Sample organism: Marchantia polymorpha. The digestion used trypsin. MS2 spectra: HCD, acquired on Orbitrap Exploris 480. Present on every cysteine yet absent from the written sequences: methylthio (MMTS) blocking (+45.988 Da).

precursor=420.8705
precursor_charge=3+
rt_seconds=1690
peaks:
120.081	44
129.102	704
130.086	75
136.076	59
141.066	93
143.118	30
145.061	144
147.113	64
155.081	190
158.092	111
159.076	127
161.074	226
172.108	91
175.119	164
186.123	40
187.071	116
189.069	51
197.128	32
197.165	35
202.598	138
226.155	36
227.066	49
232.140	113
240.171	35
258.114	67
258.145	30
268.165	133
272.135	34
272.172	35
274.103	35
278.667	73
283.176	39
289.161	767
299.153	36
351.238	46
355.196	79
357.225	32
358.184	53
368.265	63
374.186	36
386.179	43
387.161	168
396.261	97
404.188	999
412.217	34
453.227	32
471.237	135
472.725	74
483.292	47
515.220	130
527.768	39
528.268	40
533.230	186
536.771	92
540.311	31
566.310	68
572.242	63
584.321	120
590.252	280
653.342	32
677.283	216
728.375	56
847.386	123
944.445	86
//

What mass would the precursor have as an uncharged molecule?
The calculation (m/z − 1.00728) × 3 returns 1259.590 Da.

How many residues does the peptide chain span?
Residue count: 13.

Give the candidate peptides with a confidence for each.
- GMKPGLSGEN(deam)GGR	0.99

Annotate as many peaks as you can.
y1+: 175.12
y2+: 232.14
y3+: 289.16
y4+: 404.19
y4++: 202.60
y5+: 533.23
y6+: 590.25
y7+: 677.28
y9+: 847.39
y10+: 944.45
y10++: 472.73
y11++: 536.77
y11+++: 358.18
b2+: 189.07
b5+: 471.24
b6+: 584.32
b8+: 728.38
y1-NH3+: 158.09
y3-NH3+: 272.14
y4-H2O+: 386.18
y4-NH3+: 387.16
y5-H2O+: 515.22
y5-H2O++: 258.11
y6-H2O+: 572.24
y11-H2O++: 527.77
b3-H2O+: 299.15
b5-H2O+: 453.23
b6-H2O+: 566.31
b7-H2O+: 653.34
a2+: 161.07
SG internal: 145.06
PG internal: 155.08
GE-CO internal: 159.08
GE internal: 187.07
KP internal: 226.16
GLS internal: 258.15
PGL internal: 268.17
SGE internal: 274.10
KPG internal: 283.18
PGLS internal: 355.20
KPGL internal: 396.26
PGLSG internal: 412.22
y11-H2O++ isotope: 528.27